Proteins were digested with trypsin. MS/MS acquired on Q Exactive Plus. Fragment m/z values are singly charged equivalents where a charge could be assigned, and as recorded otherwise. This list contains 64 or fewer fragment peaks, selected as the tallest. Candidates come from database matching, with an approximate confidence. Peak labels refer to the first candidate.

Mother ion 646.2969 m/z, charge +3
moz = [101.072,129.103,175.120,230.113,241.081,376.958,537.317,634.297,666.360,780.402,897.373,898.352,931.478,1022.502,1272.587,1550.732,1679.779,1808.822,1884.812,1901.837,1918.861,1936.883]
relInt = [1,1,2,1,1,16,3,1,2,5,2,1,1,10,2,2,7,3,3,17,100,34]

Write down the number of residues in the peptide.
Its length is 16 residues.

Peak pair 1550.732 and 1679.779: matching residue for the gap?
The step is 129.047; glutamate (E) has residue mass 129.043 and matches it.

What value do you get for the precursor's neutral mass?
A neutral mass of 1935.869 Da follows from (m/z − 1.00728) × 3.

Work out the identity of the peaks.
y1 +R (175.120), y4 +SFK (537.317), y5 +E (666.360), y6 +N (780.402), y9 +GGQ (1022.502), y13 (1550.732), y14 +E (1679.779), y15 +E (1808.822), b2-NH3 (241.081), b7-H2O (897.373), b7-NH3 (898.352), a1 (101.072), a2 (230.113), p (1936.883)

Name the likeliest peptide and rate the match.
QEEERQDGGQNESFKR
Conf.: confident, 99%
Close rivals: none close